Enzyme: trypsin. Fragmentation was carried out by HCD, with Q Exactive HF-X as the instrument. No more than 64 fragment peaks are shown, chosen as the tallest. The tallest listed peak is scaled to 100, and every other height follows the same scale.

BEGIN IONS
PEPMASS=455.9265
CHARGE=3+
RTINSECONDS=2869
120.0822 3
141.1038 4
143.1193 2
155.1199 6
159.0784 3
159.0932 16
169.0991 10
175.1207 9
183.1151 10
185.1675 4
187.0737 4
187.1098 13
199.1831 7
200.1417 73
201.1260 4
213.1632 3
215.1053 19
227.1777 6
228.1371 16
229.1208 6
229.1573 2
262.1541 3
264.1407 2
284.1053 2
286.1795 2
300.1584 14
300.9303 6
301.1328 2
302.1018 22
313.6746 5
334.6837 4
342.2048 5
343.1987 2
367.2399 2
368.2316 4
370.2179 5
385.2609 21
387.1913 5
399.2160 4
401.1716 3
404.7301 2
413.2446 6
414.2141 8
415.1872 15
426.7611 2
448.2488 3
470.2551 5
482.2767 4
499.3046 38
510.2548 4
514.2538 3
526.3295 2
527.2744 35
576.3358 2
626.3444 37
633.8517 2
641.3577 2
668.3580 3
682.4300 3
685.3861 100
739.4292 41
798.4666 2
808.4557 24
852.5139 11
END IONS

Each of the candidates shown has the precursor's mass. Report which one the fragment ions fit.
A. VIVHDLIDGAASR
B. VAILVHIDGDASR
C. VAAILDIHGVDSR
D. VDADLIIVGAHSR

Option D. Tally of matched b and y ions: 4 for A, 3 for B, 3 for C and 17 for D.

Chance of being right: 0.99
Annotation: 175.12 (y(1)) | 262.15 (y(2)) | 399.22 (y(3)) | 470.26 (y(4)) | 527.27 (y(5)) | 264.14 (y(5) 2+) | 626.34 (y(6)) | 313.67 (y(6) 2+) | 739.43 (y(7)) | 370.22 (y(7) 2+) | 852.51 (y(8)) | 426.76 (y(8) 2+) | 576.34 (y(11) 2+) | 633.85 (y(12) 2+) | 215.11 (b(2)) | 401.17 (b(4)) | 514.25 (b(5)) | 187.11 (a(2)) | 300.16 (int(ADL)) | 302.10 (int(DAD)) | 342.20 (int(DLI)) | 413.24 (int(ADLI)) | 415.19 (int(DADL))
Apparently also in the isolation window: NLWNPIR/2 at m/z 456.76, with 228.14 (b(2)) | 385.26 (y(3)) | 499.30 (y(4)) | 685.39 (y(5)) | 798.47 (y(6))